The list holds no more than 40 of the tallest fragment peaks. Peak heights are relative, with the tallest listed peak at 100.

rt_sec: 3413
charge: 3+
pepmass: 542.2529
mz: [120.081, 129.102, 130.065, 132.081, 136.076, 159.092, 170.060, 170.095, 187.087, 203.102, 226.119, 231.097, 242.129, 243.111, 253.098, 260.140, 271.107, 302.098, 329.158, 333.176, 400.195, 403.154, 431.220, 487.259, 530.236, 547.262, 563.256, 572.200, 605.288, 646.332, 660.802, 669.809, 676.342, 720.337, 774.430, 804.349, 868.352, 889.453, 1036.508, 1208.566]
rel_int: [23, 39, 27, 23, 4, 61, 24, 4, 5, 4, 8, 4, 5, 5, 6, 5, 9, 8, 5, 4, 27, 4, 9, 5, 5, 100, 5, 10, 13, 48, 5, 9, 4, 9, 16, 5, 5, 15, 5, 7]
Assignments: 120.081 (Imm-F), 159.092 (Imm-W), 203.102 (int. TE-28), 231.097 (int. TE), 260.140 (a2), 302.098 (int. EGD), 329.158 (y3), 400.195 (y4), 530.236 (y5-17), 547.262 (y5), 646.332 (y6), 660.802 (y12-17^2), 774.430 (y7), 889.453 (y8), 1036.508 (y9), 1208.566 (y11)
Peptide: WTEGDFDKVFAD(-h2o)GR (85%)
Calculated monoisotopic mass: 1623.7318 Da; Error: +3.1 ppm; Explained intensity: 59%; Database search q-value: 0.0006; Measured neutral mass: 1623.737 Da; Order taken from the database: W1-E3, G4-D5, D12-R14

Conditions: Organism of origin: Sordaria macrospora. Sample details: strain: R19027 (wild type); genotype: wild type; genome: PRJNA391581; material: mycelium; time: 7 days; medium: BMM liquid medium; method: trypsin digestion, pH 8. Proteins were digested with trypsin.